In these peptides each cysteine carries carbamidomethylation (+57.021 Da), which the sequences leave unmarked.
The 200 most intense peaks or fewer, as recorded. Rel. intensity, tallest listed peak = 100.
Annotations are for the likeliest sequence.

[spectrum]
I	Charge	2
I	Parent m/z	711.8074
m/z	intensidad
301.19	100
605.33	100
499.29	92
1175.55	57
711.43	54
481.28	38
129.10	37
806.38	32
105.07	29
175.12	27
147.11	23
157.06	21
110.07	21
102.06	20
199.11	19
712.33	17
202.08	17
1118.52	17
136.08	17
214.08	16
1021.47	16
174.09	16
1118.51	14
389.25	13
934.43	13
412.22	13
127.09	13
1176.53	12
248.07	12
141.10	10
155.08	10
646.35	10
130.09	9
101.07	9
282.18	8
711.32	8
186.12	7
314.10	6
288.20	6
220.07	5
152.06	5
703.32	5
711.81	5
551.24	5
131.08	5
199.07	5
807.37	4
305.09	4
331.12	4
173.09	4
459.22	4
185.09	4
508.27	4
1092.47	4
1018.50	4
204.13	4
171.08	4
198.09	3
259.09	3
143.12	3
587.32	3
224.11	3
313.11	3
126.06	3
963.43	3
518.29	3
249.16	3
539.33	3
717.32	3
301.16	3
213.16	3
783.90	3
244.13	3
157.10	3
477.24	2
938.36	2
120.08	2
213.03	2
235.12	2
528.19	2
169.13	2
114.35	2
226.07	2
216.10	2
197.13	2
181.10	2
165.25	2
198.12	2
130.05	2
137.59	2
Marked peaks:
Q immonium: 101.07
E immonium: 102.06
y1: 175.12
a2: 220.07
b2: 248.07
y2: 288.20
b3: 305.09
y3: 389.25
y7-NH3 2+: 459.22
y4: 518.29
y5: 646.35
precursor 2+: 711.81
y6: 806.38
y7: 934.43
y8: 1021.47
y9: 1118.52
y10: 1175.55
Putative peptide: SCGPSQCQETIR
Match confidence: 99%
Could also be: n/a
Mods: only the fixed ones
Calculated mass: 1421.6027 Da
Bond coverage: 10 of 11
Measured neutral mass: 1421.600 Da
Peptide ends: one end was not made by the enzyme
Order taken from the database: S1-C2

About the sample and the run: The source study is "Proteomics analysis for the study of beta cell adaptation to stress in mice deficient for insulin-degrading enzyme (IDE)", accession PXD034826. The sample derives from Mus musculus. Conditions of this sample: strain: NOD; material: pancreatic islets. Cleaved with trypsin. The mass spectrometer was timsTOF. Processing: isotope clusters collapsed and converted to charge 1; other peaks left as measured.